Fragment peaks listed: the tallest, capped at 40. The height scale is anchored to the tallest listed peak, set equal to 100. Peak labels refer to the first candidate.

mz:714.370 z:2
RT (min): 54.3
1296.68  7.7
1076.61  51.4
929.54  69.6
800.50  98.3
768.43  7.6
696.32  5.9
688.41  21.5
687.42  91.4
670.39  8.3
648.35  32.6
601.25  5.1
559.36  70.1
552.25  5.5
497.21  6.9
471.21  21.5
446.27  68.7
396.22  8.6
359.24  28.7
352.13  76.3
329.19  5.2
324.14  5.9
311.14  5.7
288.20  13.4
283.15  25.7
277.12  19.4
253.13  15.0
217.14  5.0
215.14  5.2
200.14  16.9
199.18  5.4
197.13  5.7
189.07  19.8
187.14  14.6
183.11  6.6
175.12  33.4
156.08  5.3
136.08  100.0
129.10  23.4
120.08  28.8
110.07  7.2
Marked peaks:
* 120.08 = immonium F
* 136.08 = immonium Y
* 175.12 = y1
* 189.07 = b2
* 277.12 = int(FE)
* 283.15 = int(YF-CO)
* 288.20 = y2
* 311.14 = int(YF)
* 324.14 = a3
* 352.13 = b3
* 359.24 = y3
* 446.27 = y4
* 497.21 = int(GYFE)
* 559.36 = y5
* 670.39 = y6-NH3
* 687.42 = y6
* 800.50 = y7
* 929.54 = y8
* 1076.61 = y9
Candidate: MGYFELQLSALR
Certainty: 99%
Close rivals: -
Mods: none; Molecular formula: C65H102N16O18S; Calculated monoisotopic mass: 1426.7279 Da; Precursor neutral mass: 1426.725 Da

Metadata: Sample from Homo sapiens. Fragmented using HCD.